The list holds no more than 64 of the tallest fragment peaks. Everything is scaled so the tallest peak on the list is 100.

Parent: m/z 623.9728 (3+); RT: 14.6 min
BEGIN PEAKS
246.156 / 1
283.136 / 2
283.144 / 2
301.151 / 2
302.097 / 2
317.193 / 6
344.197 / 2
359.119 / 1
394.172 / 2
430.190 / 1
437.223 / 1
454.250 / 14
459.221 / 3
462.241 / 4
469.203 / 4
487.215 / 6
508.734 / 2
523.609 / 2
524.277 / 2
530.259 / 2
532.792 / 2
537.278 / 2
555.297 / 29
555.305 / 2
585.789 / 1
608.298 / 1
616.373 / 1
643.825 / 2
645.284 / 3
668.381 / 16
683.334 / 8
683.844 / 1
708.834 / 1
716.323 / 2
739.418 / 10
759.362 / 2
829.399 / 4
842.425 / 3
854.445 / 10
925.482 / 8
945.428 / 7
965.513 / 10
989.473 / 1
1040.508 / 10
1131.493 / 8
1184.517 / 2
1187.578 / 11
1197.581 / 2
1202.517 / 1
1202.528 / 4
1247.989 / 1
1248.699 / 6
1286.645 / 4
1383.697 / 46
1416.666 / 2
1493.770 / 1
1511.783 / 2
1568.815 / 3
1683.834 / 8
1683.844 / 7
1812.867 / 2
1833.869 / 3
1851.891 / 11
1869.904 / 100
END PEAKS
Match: GEDGKPVFDADALTHAAR, very strong, 99%
Error: -2.7 ppm; Intensity explained: 83%; Bonds covered: 16 of 17; From protein: Vitamin B12-dependent ribonucleotide reductase (Amuc_1970, B2UNR7)
Assigned peaks:
BEGIN PEAKS
246.156 / 1 = y2
283.136 / 2 = unknown
283.144 / 2 = unknown
301.151 / 2 = DGK internal
302.097 / 2 = b3
317.193 / 6 = y3
344.197 / 2 = PVF internal
359.119 / 1 = b4
394.172 / 2 = unknown
430.190 / 1 = EDGK internal
437.223 / 1 = y4-NH3
454.250 / 14 = y4
459.221 / 3 = a5
462.241 / 4 = unknown
469.203 / 4 = b5-H2O
487.215 / 6 = b5
508.734 / 2 = b10(2+)
523.609 / 2 = y15(3+)
524.277 / 2 = unknown
530.259 / 2 = PVFDA internal
532.792 / 2 = unknown
537.278 / 2 = unknown
555.297 / 29 = y5
555.305 / 2 = unknown
585.789 / 1 = unknown
608.298 / 1 = unknown
616.373 / 1 = unknown
643.825 / 2 = y12(2+)
645.284 / 3 = PVFDAD internal
668.381 / 16 = y6
683.334 / 8 = b7
683.844 / 1 = y13-NH3(2+)
708.834 / 1 = b14(2+)
716.323 / 2 = unknown
739.418 / 10 = y7
759.362 / 2 = unknown
829.399 / 4 = unknown
842.425 / 3 = y16(2+)
854.445 / 10 = y8
925.482 / 8 = y9
945.428 / 7 = b9
965.513 / 10 = unknown
989.473 / 1 = unknown
1040.508 / 10 = y10
1131.493 / 8 = b11
1184.517 / 2 = b12-H2O
1187.578 / 11 = y11
1197.581 / 2 = unknown
1202.517 / 1 = unknown
1202.528 / 4 = b12
1247.989 / 1 = unknown
1248.699 / 6 = unknown
1286.645 / 4 = y12
1383.697 / 46 = y13
1416.666 / 2 = b14
1493.770 / 1 = y14-H2O
1511.783 / 2 = y14
1568.815 / 3 = y15
1683.834 / 8 = unknown
1683.844 / 7 = y16
1812.867 / 2 = y17
1833.869 / 3 = unknown
1851.891 / 11 = unknown
1869.904 / 100 = precursor
END PEAKS

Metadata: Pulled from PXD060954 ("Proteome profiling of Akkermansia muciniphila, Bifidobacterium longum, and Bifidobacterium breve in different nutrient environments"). The sample analysed here came from Akkermansia muciniphila ATCC BAA-835. The sample: strain: ATCC BAA-835; treatment: monoculture; medium: BHI base medium; material: cell pellet; time: 24 h. The proteins underwent trypsin digestion. Which instrument? timsTOF Pro.